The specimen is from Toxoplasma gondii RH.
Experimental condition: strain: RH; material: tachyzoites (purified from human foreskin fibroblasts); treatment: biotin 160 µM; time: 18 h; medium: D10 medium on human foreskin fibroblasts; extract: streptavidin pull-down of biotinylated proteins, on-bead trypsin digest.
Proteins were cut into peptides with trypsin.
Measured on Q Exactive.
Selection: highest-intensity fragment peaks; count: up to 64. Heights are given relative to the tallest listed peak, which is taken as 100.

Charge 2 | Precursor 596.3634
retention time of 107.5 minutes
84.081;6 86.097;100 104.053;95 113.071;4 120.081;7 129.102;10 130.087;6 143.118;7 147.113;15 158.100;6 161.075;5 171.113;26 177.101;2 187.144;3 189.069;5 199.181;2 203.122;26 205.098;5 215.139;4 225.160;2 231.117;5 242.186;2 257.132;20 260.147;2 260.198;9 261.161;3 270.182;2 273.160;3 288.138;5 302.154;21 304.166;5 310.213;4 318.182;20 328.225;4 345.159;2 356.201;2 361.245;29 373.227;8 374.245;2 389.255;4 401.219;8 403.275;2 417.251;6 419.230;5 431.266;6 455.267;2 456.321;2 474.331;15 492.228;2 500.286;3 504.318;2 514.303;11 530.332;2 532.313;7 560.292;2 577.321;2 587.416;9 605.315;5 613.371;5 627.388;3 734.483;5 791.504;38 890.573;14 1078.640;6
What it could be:
- IGMVGFLITLK (confident)
Monoisotopic mass: 1190.7097 Da
Intensity explained: 86%
Labelled peaks:
84.081;6(imm. K-NH3) 86.097;100(imm. L/I) 104.053;95(imm. M) 113.071;4(?) 120.081;7(imm. F) 129.102;10(y1-H2O+) 130.087;6(y1-NH3+) 143.118;7(a2+) 147.113;15(y1+) 158.100;6(?) 161.075;5(internal GM-CO) 171.113;26(b2+) 177.101;2(internal GF-CO) 187.144;3(internal IT-CO) 189.069;5(internal GM) 199.181;2(?) 203.122;26(internal MV-CO) 205.098;5(internal GF) 215.139;4(internal IT) 225.160;2(?) 231.117;5(internal MV) 242.186;2(y2-H2O+) 257.132;20(?) 260.147;2(?) 260.198;9(y2+) 261.161;3(internal FL) 270.182;2(?) 273.160;3(?) 288.138;5(internal GMV) 302.154;21(b3+) 304.166;5(internal VGF) 310.213;4(internal LIT-H2O) 318.182;20(internal GFL) 328.225;4(internal LIT) 345.159;2(internal GMVG) 356.201;2(?) 361.245;29(y3+) 373.227;8(a4+) 374.245;2(internal FLI) 389.255;4(?) 401.219;8(b4+) 403.275;2(?) 417.251;6(internal VGFL) 419.230;5(?) 431.266;6(internal GFLI) 455.267;2(?) 456.321;2(y4-H2O+) 474.331;15(y4+) 492.228;2(?) 500.286;3(?) 504.318;2(?) 514.303;11(?) 530.332;2(?) 532.313;7(?) 560.292;2(?) 577.321;2(a6+) 587.416;9(y5+) 605.315;5(b6+) 613.371;5(?) 627.388;3(?) 734.483;5(y6+) 791.504;38(y7+) 890.573;14(y8+) 1078.640;6(y10+)